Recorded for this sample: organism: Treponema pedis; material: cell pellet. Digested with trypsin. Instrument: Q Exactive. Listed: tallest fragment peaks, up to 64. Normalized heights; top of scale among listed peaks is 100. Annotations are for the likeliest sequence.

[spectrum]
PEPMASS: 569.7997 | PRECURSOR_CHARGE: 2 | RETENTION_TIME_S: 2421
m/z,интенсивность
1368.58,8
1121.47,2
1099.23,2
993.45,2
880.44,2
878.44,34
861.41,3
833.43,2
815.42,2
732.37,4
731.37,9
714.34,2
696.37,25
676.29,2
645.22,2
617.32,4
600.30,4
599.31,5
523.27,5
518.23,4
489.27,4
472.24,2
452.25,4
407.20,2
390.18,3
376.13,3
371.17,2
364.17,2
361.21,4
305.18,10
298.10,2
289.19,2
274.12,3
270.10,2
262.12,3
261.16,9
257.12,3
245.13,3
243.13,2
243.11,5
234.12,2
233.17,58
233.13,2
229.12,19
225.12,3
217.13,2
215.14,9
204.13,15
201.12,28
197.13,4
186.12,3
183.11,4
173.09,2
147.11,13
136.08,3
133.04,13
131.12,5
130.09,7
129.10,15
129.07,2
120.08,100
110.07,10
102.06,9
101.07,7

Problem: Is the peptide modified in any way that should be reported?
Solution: None.

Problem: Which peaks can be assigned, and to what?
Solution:
- 147.11: y1
- 361.21: y3
- 489.27: y4
- 731.37: y6
- 878.44: y7
- 261.16: b2
- 129.10: y1-H2O
- 130.09: y1-NH3
- 472.24: y4-NH3
- 599.31: y5-H2O
- 600.30: y5-NH3
- 714.34: y6-NH3
- 861.41: y7-NH3
- 233.17: a2
- 234.12: int FN-CO
- 243.11: int NQ
- 257.12: int QQ
- 262.12: int FN
- 371.17: int NQQ
- 390.18: int FNQ
- 518.23: int FNQQ
- 101.07: imm(Q)
- 120.08: imm(F)

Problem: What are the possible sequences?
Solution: FIFNQQVDK 99%
Further peaks fit a co-eluting peptide: VEIC(cam)SQC(cam)HPFFTGK/3 at m/z 570.60, with y2 204.13, b2 229.12, y3 305.18, y4 452.25, y6 696.37, y7 833.43, y11 1368.58